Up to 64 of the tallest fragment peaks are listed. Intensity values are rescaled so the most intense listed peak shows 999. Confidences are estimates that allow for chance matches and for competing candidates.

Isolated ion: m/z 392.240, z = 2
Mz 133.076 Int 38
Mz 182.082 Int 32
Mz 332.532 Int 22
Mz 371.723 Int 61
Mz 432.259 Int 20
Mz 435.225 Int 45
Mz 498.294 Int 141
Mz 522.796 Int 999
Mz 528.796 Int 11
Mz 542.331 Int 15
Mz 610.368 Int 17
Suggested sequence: IQQLGPK [0.60]
Fragment assignments:
Mz 133.076 Int 38 = ?
Mz 182.082 Int 32 = ?
Mz 332.532 Int 22 = ?
Mz 371.723 Int 61 = ?
Mz 432.259 Int 20 = ?
Mz 435.225 Int 45 = ?
Mz 498.294 Int 141 = ?
Mz 522.796 Int 999 = ?
Mz 528.796 Int 11 = ?
Mz 542.331 Int 15 = y5+
Mz 610.368 Int 17 = ?

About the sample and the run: organism=Staphylococcus aureus. Protease used: trypsin. Run on LTQ Orbitrap, fragmented with CID.